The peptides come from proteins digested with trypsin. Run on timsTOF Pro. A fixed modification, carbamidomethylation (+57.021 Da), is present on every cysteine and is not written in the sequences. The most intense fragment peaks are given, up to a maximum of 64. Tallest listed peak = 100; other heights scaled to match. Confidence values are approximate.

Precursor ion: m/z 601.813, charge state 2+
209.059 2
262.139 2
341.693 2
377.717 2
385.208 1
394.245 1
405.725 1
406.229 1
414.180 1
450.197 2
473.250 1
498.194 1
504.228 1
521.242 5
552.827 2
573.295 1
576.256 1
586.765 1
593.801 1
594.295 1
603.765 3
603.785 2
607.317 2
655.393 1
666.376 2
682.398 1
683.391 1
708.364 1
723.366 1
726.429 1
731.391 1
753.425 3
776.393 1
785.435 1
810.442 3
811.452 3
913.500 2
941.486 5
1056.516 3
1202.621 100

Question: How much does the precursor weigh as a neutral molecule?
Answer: Using (m/z − 1.00728) × 2, the mass is 1201.611 Da.

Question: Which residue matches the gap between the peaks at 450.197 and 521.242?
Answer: A gap of 71.045 fits alanine (A), residue mass 71.037.

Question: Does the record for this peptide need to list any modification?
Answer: Negative.

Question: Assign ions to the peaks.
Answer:
262.14	y2 +DK
450.20	y4 +GM
521.24	y5 +A
682.40	b6
341.69	b6²⁺
753.43	b7 +A
810.44	b8 +G
405.73	b8²⁺
941.49	b9 +M
1056.52	b10 +D
1202.62	p

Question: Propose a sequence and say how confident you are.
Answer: RDLSPLAGMDK
Reliability: 0.99

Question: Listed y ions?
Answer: y2, y4 and y5.